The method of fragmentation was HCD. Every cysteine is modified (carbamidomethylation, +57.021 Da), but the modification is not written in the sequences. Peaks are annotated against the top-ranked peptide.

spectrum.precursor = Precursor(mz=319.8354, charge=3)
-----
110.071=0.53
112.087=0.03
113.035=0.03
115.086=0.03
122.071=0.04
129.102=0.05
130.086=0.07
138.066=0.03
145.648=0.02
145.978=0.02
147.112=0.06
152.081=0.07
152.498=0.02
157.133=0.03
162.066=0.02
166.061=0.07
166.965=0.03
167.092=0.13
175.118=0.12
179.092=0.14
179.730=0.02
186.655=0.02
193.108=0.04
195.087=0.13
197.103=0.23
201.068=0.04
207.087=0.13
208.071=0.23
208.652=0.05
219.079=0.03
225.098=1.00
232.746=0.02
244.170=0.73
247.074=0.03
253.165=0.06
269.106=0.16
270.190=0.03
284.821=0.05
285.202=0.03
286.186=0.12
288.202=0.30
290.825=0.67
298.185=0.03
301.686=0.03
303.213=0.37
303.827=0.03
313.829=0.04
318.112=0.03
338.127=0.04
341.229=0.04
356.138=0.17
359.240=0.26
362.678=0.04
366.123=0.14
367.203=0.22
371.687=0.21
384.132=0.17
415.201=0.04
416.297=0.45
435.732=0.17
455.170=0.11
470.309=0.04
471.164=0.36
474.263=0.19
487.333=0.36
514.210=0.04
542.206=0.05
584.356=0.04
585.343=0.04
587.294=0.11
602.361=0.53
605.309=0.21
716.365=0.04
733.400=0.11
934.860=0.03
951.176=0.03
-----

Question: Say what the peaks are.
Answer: y_1 at 147.112 | y_2 at 303.213 | y_3 at 416.297 | y_3 2+ at 208.652 | y_4 at 487.333 | y_4 2+ at 244.170 | y_5 at 602.361 | y_5 2+ at 301.686 | y_6 at 733.400 | y_6 2+ at 367.203 | y_7 2+ at 435.732 | y_7 3+ at 290.825 | b_2 at 225.098 | b_3 at 356.138 | b_4 at 471.164 | b_5 at 542.206 | y_1-H2O at 129.102 | y_1-NH3 at 130.086 | y_2-H2O at 285.202 | y_2-NH3 at 286.186 | y_4-NH3 at 470.309 | y_5-H2O at 584.356 | b_2-H2O at 207.087 | b_3-H2O at 338.127 | a_2 at 197.103 | a_5 at 514.210 | precursor-H2O 3+ at 313.829 | internal MD-CO at 219.079 | internal MD at 247.074 | internal HM at 269.106 | internal LR at 270.190 | internal MDA at 318.112 | internal ALR at 341.229 | internal HMD at 384.132 | internal HMDA at 455.170 | H immonium at 110.071 | R-NH3 immonium at 112.087

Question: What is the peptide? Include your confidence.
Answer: SHMDALRK (very high)